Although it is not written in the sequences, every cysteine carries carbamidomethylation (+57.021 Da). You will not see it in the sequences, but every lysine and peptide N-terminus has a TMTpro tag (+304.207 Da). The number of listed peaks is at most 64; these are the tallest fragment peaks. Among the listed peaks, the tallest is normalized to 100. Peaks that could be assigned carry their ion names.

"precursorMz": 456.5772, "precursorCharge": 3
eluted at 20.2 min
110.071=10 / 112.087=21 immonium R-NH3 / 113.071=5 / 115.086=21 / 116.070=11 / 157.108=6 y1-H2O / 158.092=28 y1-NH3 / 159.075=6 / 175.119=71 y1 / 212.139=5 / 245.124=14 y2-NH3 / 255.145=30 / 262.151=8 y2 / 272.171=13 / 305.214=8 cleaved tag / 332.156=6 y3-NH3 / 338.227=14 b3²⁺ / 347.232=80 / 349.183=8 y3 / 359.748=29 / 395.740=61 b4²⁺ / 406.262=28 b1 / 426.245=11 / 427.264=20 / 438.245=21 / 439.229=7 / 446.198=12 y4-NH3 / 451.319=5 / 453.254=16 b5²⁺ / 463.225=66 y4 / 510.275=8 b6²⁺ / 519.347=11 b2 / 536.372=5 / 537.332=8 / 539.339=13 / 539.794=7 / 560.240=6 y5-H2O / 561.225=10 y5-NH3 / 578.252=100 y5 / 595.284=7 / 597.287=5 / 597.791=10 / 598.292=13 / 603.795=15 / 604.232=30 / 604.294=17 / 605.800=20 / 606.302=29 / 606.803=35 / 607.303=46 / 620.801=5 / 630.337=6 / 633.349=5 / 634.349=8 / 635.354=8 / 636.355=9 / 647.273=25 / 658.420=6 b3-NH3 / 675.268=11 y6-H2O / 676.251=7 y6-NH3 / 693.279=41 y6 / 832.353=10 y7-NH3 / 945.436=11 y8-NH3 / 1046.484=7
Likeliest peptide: TIRN[+0.9840]DNSSR (low) or TLRN[+0.9840]DNSSR (low)
Leucine and isoleucine cannot be told apart here.
Neutral mass: 1366.710 Da

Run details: This sample is of Homo sapiens origin. Enzyme: trypsin. The instrument in this experiment was Orbitrap Exploris 480; ions were fragmented by HCD.